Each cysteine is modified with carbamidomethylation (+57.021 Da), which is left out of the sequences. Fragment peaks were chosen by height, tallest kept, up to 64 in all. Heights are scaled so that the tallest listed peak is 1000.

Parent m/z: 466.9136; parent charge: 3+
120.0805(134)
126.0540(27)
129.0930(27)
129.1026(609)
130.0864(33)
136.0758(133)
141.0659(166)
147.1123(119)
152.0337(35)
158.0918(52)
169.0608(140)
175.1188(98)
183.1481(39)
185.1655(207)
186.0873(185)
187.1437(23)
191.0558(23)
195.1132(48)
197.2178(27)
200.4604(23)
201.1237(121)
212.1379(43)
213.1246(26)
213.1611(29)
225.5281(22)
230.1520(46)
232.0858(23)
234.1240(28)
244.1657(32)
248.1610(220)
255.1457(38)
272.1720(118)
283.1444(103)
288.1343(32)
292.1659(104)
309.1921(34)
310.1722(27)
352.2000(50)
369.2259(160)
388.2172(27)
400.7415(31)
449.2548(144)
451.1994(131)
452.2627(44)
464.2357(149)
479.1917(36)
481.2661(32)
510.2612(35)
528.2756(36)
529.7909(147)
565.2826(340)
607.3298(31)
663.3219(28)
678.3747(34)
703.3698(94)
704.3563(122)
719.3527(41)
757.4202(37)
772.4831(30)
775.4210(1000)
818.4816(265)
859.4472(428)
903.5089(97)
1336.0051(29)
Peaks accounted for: imm(F) = 120.0805, y(1)-H2O+ = 129.1026, y(1)-NH3+ = 130.0864, imm(Y) = 136.0758, y(1)+ = 147.1123, a(2)+ = 158.0918, b(2)-NH3+ = 169.0608, b(2)+ = 186.0873, y(2)-H2O+ = 230.1520, y(2)+ = 248.1610, y(5)++ = 283.1444, internal YK = 292.1659, y(7)++ = 388.2172, y(8)++ = 452.2627, y(4)+ = 464.2357, b(4)-NH3+ = 479.1917, y(5)+ = 565.2826, y(10)++ = 607.3298, y(6)+ = 678.3747, b(6)-H2O+ = 703.3698, y(7)-H2O+ = 757.4202, y(7)+ = 775.4210, y(8)+ = 903.5089
Match: ANFYKPITSETK (0.99)
Modified residues: none
Molecular formula: C64H99N15O20
Monoisotopic mass: 1397.7191 Da
Matched intensity: 55%
Bond coverage: 8 of 11
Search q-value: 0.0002
Protein match: Uncharacterized protein LOC113502899 isoform X1 (LOC113502899, A0A7E5WI57)
Protein's organism: Trichoplusia ni
Measured neutral mass: 1397.719 Da

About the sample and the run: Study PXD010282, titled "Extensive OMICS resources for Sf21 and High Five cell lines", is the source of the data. Organisms in this study: Spodoptera frugiperda and Trichoplusia ni. Sample conditions: strain: High Five; material: cells; extract: tryptic peptides, high pH reversed-phase prefractionated; method: MaxQuant Andromeda peak list, HCD FTMS. Proteolysis was carried out with trypsin. These are deconvoluted peaks, so an ion of higher charge, the precursor included, can appear at its 1+ m/z.